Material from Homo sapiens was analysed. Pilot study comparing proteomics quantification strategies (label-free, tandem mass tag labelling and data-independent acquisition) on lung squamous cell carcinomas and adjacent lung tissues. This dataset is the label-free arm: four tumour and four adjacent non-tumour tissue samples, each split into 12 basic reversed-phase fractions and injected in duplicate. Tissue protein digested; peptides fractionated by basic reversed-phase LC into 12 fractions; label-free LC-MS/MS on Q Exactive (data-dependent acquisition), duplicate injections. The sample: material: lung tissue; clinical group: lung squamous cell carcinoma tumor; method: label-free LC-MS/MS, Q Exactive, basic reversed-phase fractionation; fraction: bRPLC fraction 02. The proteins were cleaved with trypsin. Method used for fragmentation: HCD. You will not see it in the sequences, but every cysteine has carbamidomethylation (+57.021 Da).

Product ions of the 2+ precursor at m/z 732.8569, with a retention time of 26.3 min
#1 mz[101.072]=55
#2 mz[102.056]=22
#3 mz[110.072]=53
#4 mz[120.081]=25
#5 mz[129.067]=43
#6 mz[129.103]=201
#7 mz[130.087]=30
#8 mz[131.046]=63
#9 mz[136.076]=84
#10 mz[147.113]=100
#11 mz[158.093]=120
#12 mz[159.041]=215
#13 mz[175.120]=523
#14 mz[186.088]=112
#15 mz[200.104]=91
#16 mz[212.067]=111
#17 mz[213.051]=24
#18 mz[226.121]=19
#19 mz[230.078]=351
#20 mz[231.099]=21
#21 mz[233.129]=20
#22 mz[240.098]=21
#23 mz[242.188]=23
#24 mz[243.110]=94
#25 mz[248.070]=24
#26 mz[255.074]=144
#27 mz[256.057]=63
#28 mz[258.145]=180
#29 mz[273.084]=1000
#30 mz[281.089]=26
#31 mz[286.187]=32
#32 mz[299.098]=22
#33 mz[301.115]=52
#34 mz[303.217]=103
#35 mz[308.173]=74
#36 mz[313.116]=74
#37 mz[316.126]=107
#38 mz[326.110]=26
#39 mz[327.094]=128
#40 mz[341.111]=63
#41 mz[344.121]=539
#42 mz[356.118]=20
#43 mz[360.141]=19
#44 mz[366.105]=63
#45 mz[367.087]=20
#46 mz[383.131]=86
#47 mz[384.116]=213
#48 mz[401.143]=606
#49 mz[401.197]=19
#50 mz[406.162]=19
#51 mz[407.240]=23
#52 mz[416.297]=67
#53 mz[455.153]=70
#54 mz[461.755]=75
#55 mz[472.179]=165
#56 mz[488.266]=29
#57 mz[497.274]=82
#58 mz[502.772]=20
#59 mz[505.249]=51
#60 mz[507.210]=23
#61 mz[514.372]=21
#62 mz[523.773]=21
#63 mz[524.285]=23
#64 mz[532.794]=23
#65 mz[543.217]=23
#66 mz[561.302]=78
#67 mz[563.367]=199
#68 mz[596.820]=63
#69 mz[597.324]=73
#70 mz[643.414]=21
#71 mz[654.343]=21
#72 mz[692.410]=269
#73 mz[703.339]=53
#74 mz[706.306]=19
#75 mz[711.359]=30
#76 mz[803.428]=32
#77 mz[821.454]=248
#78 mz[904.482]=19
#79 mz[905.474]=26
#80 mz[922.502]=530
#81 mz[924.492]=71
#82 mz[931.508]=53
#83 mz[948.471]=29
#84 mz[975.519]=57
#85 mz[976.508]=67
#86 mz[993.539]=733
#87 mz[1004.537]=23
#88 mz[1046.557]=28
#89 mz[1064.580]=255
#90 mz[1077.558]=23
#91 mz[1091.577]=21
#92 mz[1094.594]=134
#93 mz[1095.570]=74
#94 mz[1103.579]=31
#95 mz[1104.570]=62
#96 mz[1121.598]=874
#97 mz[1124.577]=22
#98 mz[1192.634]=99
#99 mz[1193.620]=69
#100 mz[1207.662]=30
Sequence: [Carbamyl]-DNAGAATEEFIKR
Estimated confidence: confident, 99%
Alternatives: none found
Calculated monoisotopic mass: 1463.7005 Da
Backbone bonds with an ion: 12 of 12
Source protein: Fructose-bisphosphate aldolase C (ALDOC, P09972)
Protein positions: 319-331
Order not shown by the fragments: none
Fragment ions:
273.084	b2
1121.598	y10
993.539	y8
401.143	b4
344.121	b3
922.502	y7
175.120	y1
692.410	y5
1064.580	y9
821.454	y6
159.041	b1
384.116	b4-NH3
563.367	y4
472.179	b5
255.074	b2-H2O
327.094	b3-NH3
158.093	y1-NH3
186.088	internal NA
316.126	a3
303.217	y2
1192.634	y11
243.110	internal NAG
200.104	internal AGA
383.131	b4-H2O
497.274	y8^2+
561.302	y10^2+
461.755	y7^2+
597.324	y11^2+ isotope
455.153	b5-NH3
976.508	y8-NH3
416.297	y3
256.057	b2-NH3
131.046	a1
596.820	y11^2+
1104.570	y10-NH3
975.519	y8-H2O
101.072	internal AG-CO
129.067	internal AG
286.187	y2-NH3
1103.579	y10-H2O
488.266	y8-H2O^2+
1046.557	y9-H2O
326.110	b3-H2O
905.474	y7-NH3
120.081	imm. F
507.210	internal TEEF
543.217	b6
532.794	y9^2+
242.188	internal IK
102.056	imm. E
231.099	internal TE
360.141	internal TEE
406.162	internal EEF